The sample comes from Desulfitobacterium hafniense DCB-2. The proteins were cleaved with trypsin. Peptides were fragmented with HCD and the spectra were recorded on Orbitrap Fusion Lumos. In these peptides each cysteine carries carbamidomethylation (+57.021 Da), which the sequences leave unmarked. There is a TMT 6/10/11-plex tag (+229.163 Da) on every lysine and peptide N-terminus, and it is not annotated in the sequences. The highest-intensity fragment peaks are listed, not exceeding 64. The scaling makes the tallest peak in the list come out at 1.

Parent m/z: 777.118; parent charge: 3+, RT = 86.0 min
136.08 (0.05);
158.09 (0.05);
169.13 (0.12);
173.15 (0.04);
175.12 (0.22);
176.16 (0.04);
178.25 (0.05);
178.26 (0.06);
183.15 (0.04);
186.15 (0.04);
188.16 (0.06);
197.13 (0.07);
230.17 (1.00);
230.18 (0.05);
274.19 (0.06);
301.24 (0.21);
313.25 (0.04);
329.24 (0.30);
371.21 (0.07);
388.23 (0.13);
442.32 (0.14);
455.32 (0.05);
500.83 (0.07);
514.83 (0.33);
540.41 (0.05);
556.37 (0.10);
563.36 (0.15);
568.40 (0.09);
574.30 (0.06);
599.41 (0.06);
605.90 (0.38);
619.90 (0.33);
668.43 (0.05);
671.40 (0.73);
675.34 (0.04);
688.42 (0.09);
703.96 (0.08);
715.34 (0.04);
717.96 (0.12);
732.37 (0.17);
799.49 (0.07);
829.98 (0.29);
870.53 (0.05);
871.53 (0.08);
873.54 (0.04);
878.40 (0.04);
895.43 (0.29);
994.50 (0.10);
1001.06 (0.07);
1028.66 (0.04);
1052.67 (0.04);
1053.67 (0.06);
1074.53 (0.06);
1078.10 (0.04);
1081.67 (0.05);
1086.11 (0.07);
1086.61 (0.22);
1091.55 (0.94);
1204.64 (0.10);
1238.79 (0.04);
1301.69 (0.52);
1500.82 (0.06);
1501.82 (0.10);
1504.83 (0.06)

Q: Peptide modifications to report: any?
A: Modifications to report: none.

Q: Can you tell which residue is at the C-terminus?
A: Arginine (R)

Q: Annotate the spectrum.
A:
175.12 → y1 +R
274.19 → y2 +V
388.23 → y3 +N
574.30 → y5 +GE
675.34 → y6 +T
732.37 → y7 +G
895.43 → y8 +Y
994.50 → y9 +V
1091.55 → y10 +P
1204.64 → y11 +L
1301.69 → y12 +P
829.98 → y13^2 +K
1001.06 → y16^2 +LND
329.24 → b1 +V
442.32 → b2 +L
556.37 → b3 +N
671.40 → b4 +D
1028.66 → b5 +K
514.83 → b5^2
563.36 → b6^2 +P
1238.79 → b7 +L
619.90 → b7^2
668.43 → b8^2 +P
717.96 → b9^2 +V
799.49 → b10^2 +Y
158.09 → y1-NH3
371.21 → y3-NH3
715.34 → y7-NH3
878.40 → y8-NH3
1074.53 → y10-NH3
301.24 → a1
169.13 → int(PV-CO)
197.13 → int(PV)
455.32 → int(KP)
568.40 → int(KPL)
136.08 → immonium Y
230.17 → intact tag

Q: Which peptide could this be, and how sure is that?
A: VLNDKPLPVYGTGENVR 99%

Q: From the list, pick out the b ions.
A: b1, b2, b3, b4, b5, b6, b7, b8, b9 and b10.

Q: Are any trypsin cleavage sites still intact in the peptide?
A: No, none.

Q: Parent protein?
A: dTDP-glucose 4,6-dehydratase (Dhaf_4468, B8FVR9), residues 201 to 217.

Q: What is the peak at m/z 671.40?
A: The signal at m/z 671.40 is annotated b4: the first 4 residues (VLND), charge 1+.